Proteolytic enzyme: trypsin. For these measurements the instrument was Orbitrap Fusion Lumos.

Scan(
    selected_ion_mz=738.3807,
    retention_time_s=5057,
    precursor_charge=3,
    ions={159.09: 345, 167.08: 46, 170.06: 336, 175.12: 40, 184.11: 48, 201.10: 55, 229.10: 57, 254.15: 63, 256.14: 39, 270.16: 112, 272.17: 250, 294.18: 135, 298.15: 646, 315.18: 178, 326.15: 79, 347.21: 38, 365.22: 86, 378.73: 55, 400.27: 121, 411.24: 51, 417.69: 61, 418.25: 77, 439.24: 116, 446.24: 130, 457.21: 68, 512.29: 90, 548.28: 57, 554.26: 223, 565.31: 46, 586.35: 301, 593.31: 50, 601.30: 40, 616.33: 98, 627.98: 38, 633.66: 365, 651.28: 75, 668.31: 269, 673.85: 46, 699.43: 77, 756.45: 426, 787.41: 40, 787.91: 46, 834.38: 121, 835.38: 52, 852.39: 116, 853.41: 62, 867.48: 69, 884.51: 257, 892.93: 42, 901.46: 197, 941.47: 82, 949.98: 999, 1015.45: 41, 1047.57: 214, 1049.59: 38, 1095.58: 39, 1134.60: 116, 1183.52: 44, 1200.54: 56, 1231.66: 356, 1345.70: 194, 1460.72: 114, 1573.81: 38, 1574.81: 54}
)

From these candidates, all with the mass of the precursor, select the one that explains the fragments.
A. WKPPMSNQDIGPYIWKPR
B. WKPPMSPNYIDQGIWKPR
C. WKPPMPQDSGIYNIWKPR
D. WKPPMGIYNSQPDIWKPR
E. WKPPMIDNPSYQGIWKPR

E, peptide WKPPMIDNPSYQGIWKPR. Matches (b and y ions) = 10 for A, 13 for B, 10 for C, 10 for D and 19 for E.

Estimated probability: 0.99
Annotated peaks: y1 at 175.12; y2 at 272.17; y3 at 400.27; y4 at 586.35; y5 at 699.43; y6 at 756.45; y6²⁺ at 378.73; y7 at 884.51; y8 at 1047.57; y9 at 1134.60; y10 at 1231.66; y10²⁺ at 616.33; y11 at 1345.70; y12 at 1460.72; y13 at 1573.81; y13²⁺ at 787.41; y15²⁺ at 901.46; y15³⁺ at 601.30; y16²⁺ at 949.98; y16³⁺ at 633.66; b2 at 315.18; y7-NH3 at 867.48; y16-NH3²⁺ at 941.47; b2-NH3 at 298.15; int(PM-CO) at 201.10; int(PM) at 229.10; int(PPM) at 326.15; int(PPMI) at 439.24; int(PMID) at 457.21; int(PPMID) at 554.26; int(PPMIDN) at 668.31; imm W at 159.09; y13²⁺ isotope at 787.91; y13 isotope at 1574.81